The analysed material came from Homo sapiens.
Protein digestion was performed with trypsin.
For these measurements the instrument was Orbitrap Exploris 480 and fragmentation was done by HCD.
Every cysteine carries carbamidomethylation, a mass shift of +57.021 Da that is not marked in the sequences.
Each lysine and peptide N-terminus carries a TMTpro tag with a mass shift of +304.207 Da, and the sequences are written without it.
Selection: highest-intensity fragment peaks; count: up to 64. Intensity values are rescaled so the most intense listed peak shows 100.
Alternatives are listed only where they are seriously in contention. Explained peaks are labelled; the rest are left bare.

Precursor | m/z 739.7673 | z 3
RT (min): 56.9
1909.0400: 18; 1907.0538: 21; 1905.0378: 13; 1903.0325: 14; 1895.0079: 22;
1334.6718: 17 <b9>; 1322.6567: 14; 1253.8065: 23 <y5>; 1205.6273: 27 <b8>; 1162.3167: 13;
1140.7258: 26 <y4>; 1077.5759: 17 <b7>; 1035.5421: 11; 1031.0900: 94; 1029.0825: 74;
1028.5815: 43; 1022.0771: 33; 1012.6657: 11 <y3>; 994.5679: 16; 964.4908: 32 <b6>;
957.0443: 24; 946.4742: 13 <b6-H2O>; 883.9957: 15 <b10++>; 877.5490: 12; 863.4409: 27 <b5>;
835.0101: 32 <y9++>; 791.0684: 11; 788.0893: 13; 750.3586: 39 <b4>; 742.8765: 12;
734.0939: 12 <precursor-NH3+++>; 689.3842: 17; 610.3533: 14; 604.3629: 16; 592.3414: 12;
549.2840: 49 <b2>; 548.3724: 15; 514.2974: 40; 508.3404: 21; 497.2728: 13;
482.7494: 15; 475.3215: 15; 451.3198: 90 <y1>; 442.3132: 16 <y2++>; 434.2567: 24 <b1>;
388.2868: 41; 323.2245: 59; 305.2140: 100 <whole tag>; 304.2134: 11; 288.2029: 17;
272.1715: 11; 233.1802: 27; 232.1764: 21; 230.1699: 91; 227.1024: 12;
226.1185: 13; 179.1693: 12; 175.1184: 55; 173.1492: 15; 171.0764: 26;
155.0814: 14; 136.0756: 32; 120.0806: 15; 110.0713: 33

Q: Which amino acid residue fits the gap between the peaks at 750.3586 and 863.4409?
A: The residue mass of leucine or isoleucine (L/I) is 113.0841, which matches the gap of 113.0823.

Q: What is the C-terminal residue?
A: Lysine, symbol K.

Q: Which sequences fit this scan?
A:
1. EDSNLTLQEKK [firm, 99%]

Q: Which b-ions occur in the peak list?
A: b1, b2, b4, b5, b6, b7, b8, b9 and b10.